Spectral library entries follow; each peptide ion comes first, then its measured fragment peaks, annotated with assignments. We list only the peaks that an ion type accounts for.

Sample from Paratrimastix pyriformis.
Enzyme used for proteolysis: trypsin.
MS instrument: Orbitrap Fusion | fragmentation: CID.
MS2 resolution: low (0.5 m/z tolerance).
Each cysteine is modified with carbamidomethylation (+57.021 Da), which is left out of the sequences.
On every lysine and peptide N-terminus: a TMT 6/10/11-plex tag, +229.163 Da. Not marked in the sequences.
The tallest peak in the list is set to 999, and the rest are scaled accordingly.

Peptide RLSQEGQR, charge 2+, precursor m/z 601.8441
{175.19, 18} = y1|{360.29, 155} = y3|{386.38, 47} = b1|{422.33, 24} = b5++
{593.21, 999} = precursor-H2O++|{704.30, 27} = y6|{714.42, 23} = b4|{815.56, 30} = a5
{817.52, 110} = y7|{826.50, 38} = b5-NH3|{843.61, 171} = b5|{1000.68, 21} = a7
{1028.78, 87} = b7
Reliability: 99%

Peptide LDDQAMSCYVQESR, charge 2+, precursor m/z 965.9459
{343.16, 143} = b1|{458.23, 419} = b2|{573.25, 876} = b3|{701.20, 114} = b4
{772.18, 269} = b5|{781.35, 152} = y6|{903.36, 360} = b6|{941.35, 123} = y7
{957.08, 755} = precursor-H2O++|{1028.34, 181} = y8|{1159.45, 244} = y9|{1230.54, 216} = y10
{1231.48, 118} = y10 iso1|{1313.70, 205} = b9|{1341.66, 208} = y11-NH3|{1358.60, 999} = y11
{1359.52, 222} = y11 iso1|{1412.65, 215} = b10|{1473.72, 393} = y12|{1474.87, 97} = y12 iso1
{1540.83, 111} = b11|{1588.68, 240} = y13|{1669.89, 225} = b12
Reliability: 99%